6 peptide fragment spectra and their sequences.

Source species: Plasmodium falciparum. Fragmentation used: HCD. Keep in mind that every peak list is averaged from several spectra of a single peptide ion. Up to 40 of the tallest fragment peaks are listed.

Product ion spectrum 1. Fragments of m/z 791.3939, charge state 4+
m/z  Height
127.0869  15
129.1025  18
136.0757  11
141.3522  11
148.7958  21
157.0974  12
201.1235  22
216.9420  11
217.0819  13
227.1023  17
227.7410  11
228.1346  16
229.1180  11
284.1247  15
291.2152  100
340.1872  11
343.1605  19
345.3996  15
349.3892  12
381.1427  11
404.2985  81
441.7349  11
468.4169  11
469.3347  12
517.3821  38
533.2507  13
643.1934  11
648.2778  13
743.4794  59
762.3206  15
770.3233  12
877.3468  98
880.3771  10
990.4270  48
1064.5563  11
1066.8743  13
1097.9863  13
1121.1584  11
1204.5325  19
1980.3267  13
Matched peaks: 291.2152 (y1 +K(itraq4)) | 404.2985 (y2 +I) | 517.3821 (y3 +I) | 743.4794 (y5 +PE) | 533.2507 (b3 +(itraq4)-EC(cam)V) | 648.2778 (b4 +D) | 762.3206 (b5 +N) | 877.3468 (b6 +D) | 990.4270 (b7 +L) | 1204.5325 (b9 +VD) | 201.1235 (internal IS) | 227.1023 (internal PE) | 228.1346 (internal LN) | 229.1180 (internal DL) | 340.1872 (internal PEI) | 343.1605 (internal NDL)
Match: (itraq4)-EC(cam)VDNDLVDILNDISAC(cam)TNNPEIIK(itraq4)
Estimated confidence: high
Other candidates: none found

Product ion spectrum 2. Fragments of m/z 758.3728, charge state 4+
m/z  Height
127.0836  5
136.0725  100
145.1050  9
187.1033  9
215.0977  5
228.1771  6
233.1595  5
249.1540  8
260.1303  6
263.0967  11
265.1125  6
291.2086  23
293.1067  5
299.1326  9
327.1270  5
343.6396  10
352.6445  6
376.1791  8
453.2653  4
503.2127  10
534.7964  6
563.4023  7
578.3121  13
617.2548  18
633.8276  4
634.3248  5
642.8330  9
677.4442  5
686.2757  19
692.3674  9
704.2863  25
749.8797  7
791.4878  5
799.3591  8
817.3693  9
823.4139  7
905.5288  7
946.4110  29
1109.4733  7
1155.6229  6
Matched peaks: 291.2086 (y1 +K(itraq4)) | 563.4023 (y2 +K(itraq4)) | 677.4442 (y3 +N) | 791.4878 (y4 +N) | 905.5288 (y5 +N) | 453.2653 (y5^2+) | 534.7964 (y6^2+ +Y) | 1155.6229 (y7 +S) | 578.3121 (y7^2+) | 642.8330 (y8^2+ +E) | 692.3674 (y9^2+ +V) | 749.8797 (y10^2+ +D) | 823.4139 (y11^2+ +F) | 260.1303 (b1 +(itraq4)-D) | 503.2127 (b3 +EN) | 617.2548 (b4 +N) | 704.2863 (b5 +S) | 817.3693 (b6 +I) | 946.4110 (b7 +E) | 1109.4733 (b8 +Y) | 633.8276 (y8-H2O^2+) | 634.3248 (y8-NH3^2+) | 686.2757 (b5-H2O) | 799.3591 (b6-H2O) | 187.1033 (internal DV-CO) | 215.0977 (internal DV) | 263.0967 (internal FD) | 265.1125 (internal EY-CO) | 293.1067 (internal EY) | 299.1326 (internal YY-CO) | 327.1270 (internal YY) | 376.1791 (internal LFD) | 136.0725 (imm(Y)) | 145.1050 (tag ion)
Match: (itraq4)-DENNSIEYYLFDVESYNNNK(itraq4)K(itraq4)
Estimated confidence: very high
Other candidates: none found

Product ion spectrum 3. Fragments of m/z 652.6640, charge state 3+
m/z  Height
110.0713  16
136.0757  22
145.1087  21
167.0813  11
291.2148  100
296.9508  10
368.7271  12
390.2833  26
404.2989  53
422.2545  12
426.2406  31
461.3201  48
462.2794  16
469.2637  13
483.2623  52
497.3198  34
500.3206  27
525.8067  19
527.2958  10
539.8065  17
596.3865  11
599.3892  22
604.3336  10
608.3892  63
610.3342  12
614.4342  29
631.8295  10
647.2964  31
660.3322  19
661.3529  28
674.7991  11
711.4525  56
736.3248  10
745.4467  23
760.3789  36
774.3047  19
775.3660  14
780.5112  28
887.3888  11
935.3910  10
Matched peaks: 291.2148 (y1 +K(itraq4)) | 390.2833 (y2 +V) | 461.3201 (y3 +A) | 608.3892 (y4 +F) | 745.4467 (y5 +H) | 660.3322 (b5) | 775.3660 (b6 +D) | 935.3910 (b7 +C(cam)) | 674.7991 (b10^2+ +YLH) | 527.2958 (b4-H2O) | 110.0713 (imm(H)) | 136.0757 (imm(Y)) | 145.1087 (tag ion)
Match: (itraq4)-AESLDDC(cam)YLHFAVK(itraq4)
Estimated confidence: very high
Other candidates: none found

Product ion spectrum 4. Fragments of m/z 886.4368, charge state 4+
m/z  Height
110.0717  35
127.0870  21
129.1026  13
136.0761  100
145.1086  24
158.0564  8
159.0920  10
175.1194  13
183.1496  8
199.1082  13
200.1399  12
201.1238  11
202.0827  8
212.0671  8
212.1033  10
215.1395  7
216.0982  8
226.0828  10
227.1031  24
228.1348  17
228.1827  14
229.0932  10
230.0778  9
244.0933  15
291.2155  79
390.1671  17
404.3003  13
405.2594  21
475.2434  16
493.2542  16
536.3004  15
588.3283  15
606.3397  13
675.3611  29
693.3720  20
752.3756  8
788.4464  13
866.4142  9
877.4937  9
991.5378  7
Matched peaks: 291.2155 (y1 +K(itraq4)) | 405.2594 (y2 +N) | 536.3004 (y3 +M) | 752.3756 (y5 +SE) | 866.4142 (y6 +N) | 493.2542 (b3 +(itraq4)-FNS) | 606.3397 (b4 +I) | 693.3720 (b5 +S) | 877.4937 (b7 +LA) | 991.5378 (b8 +N) | 475.2434 (b3-H2O) | 588.3283 (b4-H2O) | 675.3611 (b5-H2O) | 788.4464 (b6-H2O) | 199.1082 (internal PE-CO) | 200.1399 (internal IN-CO) | 201.1238 (internal SI) | 202.0827 (internal NS) | 216.0982 (internal NE-CO) | 226.0828 (internal NE-H2O) | 227.1031 (internal PE) | 228.1348 (internal IN) | 244.0933 (internal NE) | 390.1671 (internal YPE) | 110.0717 (imm(H)) | 136.0761 (imm(Y)) | 159.0920 (imm(W)) | 145.1086 (tag ion)
Match: (itraq4)-FNSISLANYPEYINIWHNENINSEMNK(itraq4)
Estimated confidence: high
Other candidates: none found

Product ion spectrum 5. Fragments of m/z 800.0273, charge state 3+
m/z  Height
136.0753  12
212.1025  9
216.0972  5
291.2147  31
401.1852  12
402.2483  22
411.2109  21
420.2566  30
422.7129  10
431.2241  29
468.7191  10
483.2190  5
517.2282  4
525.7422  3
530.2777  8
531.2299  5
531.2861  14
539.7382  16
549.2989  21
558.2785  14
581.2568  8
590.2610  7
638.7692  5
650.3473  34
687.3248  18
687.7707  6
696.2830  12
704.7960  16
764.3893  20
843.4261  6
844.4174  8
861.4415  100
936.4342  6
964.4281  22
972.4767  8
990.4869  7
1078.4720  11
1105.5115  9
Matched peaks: 291.2147 (y1 +K(itraq4)) | 420.2566 (y2 +E) | 549.2989 (y3 +E) | 650.3473 (y4 +T) | 764.3893 (y5 +N) | 861.4415 (y6 +P) | 431.2241 (y6^2+) | 990.4869 (y7 +E) | 1105.5115 (y8 +D) | 411.2109 (b2 +(itraq4)-EH) | 558.2785 (b3 +F) | 687.3248 (b4 +E) | 401.1852 (b5^2+ +N) | 964.4281 (b6 +Y) | 1078.4720 (b7 +N) | 539.7382 (b7^2+) | 590.2610 (b8^2+ +T) | 704.7960 (b10^2+ +ND) | 402.2483 (y2-H2O) | 531.2861 (y3-H2O) | 843.4261 (y6-H2O) | 844.4174 (y6-NH3) | 422.7129 (y6-NH3^2+) | 972.4767 (y7-H2O) | 531.2299 (b7-NH3^2+) | 581.2568 (b8-H2O^2+) | 638.7692 (b9-NH3^2+) | 696.2830 (b10-NH3^2+) | 936.4342 (a6) | 212.1025 (internal PN) | 216.0972 (internal NT) | 136.0753 (imm(Y))
Match: (itraq4)-EHFENYNTNDEPNTEEK(itraq4)
Estimated confidence: very high
Other candidates: none found

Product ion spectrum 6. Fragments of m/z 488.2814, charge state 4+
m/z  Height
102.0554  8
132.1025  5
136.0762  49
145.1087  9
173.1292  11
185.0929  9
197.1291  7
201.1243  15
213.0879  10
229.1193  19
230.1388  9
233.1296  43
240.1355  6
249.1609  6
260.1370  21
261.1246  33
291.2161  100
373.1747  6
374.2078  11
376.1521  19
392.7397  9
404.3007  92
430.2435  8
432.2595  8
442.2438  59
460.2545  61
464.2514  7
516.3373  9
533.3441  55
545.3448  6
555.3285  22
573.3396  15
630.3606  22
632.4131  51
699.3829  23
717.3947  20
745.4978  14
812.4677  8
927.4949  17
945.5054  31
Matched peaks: 291.2161 (y1 +K(itraq4)) | 404.3007 (y2 +L) | 533.3441 (y3 +E) | 632.4131 (y4 +V) | 745.4978 (y5 +I) | 260.1370 (b1 +(itraq4)-D) | 460.2545 (b3 +LS) | 573.3396 (b4 +I) | 630.3606 (b5 +G) | 717.3947 (b6 +S) | 945.5054 (b8 +ID) | 442.2438 (b3-H2O) | 555.3285 (b4-H2O) | 699.3829 (b6-H2O) | 812.4677 (b7-H2O) | 927.4949 (b8-H2O) | 432.2595 (a3) | 545.3448 (a4) | 173.1292 (internal LS-CO) | 185.0929 (internal DP-CO) | 201.1243 (internal LS) | 213.0879 (internal DP) | 229.1193 (internal ID) | 233.1296 (internal PY-CO) | 261.1246 (internal PY) | 373.1747 (internal GSID) | 374.2078 (internal PYI) | 376.1521 (internal DPY) | 102.0554 (imm(E)) | 136.0762 (imm(Y)) | 145.1087 (tag ion)
Match: (itraq4)-DLSIGSIDPYIVELK(itraq4)
Estimated confidence: very high
Other candidates: none found